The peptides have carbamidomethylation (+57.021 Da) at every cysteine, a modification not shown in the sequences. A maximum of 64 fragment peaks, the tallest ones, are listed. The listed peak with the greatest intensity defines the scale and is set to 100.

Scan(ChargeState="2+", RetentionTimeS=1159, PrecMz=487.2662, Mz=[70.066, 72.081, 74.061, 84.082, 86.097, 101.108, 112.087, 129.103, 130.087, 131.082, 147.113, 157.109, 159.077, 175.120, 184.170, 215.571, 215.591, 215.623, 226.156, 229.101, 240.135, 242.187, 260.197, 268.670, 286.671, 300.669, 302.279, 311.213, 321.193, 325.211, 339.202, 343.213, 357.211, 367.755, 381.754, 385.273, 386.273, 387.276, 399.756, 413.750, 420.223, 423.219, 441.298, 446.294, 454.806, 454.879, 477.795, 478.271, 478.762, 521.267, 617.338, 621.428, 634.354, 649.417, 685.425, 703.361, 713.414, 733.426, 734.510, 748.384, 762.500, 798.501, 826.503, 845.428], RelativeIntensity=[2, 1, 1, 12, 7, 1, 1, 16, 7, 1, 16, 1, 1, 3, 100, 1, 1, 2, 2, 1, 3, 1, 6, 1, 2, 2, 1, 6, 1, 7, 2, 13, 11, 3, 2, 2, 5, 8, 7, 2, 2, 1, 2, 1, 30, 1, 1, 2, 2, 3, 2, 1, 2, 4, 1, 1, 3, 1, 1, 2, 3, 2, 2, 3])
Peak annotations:
  175.12 y(1)
  617.34 y(6)
  748.38 y(7)
  845.43 y(8)
  423.22 y(8)^2+
  226.16 b(2)
  157.11 y(1)-18
  101.11 a(1)
  478.76 precursor-17^2+
  70.07 imm. P
  72.08 imm. V
  74.06 imm. T
  84.08 imm. K-17
  112.09 imm. R-17
Sequence: KPMTVNAGR (0.90)
Precursor mass error: +0.4 ppm
Matched intensity: 10%
Bonds covered: 4 of 8
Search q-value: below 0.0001
Protein's organism: Ectocarpus siliculosus
Order not shown by the fragments: T4-G8

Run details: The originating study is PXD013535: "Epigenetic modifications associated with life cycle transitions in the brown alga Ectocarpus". The sample was taken from Ectocarpus siliculosus. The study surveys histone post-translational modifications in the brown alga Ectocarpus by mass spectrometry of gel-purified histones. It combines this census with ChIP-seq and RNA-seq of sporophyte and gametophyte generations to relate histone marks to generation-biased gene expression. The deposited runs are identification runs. Sample details: strain: Ec32; material: histones from isolated nuclei; extract: acid-extracted histones, SDS-PAGE gel band, protease digest. enzyme=trypsin. The mass spectrometer used was Q Exactive HF-X, with HCD as the fragmentation method.